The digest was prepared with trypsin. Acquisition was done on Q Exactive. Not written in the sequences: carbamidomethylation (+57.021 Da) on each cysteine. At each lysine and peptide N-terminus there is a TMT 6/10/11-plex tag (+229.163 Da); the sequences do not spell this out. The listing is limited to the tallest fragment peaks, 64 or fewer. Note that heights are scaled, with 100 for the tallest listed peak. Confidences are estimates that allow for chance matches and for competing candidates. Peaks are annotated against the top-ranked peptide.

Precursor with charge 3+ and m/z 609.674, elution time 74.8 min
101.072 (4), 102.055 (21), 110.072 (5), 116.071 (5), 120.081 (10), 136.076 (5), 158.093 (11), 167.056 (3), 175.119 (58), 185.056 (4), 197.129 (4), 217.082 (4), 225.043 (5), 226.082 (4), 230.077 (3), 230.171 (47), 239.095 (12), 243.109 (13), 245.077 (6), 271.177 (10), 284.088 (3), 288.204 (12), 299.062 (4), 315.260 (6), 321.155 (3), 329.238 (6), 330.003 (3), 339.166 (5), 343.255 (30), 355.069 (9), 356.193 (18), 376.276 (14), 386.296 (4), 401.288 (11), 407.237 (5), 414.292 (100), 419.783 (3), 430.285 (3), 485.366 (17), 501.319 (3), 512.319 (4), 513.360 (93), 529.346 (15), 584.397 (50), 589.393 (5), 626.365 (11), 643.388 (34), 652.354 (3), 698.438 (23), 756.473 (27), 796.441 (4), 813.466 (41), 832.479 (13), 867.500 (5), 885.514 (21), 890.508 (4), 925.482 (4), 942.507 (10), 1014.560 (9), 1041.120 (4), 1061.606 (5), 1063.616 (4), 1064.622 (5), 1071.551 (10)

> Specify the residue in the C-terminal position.
Arginine, R.

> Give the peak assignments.
175.119	y1
288.204	y2
401.288	y3
529.346	y4
643.388	y5
756.473	y6
885.514	y7
1014.560	y8
343.255	b1
414.292	b2
513.360	b3
584.397	b4
698.438	b5
813.466	b6
942.507	b7
1071.551	b8
158.093	y1-NH3
271.177	y2-NH3
512.319	y4-NH3
626.365	y5-NH3
867.500	y7-H2O
796.441	b6-NH3
925.482	b7-NH3
315.260	a1
386.296	a2
485.366	a3
217.082	DE-CO internal
230.077	ND internal
243.109	NQ internal
245.077	DE internal
356.193	LNQ internal
101.072	Q immonium
102.055	E immonium
230.171	intact tag

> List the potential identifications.
LAVANDEELNQLLR
Conf.: near certain

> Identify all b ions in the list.
b1, b2, b3, b4, b5, b6, b7 and b8.

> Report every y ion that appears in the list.
y1, y2, y3, y4, y5, y6, y7 and y8.

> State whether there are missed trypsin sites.
None present.

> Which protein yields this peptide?
Core histone macro-H2A.2 isoform X1 (macroh2a2, A0AC58H129), residues 83 to 96.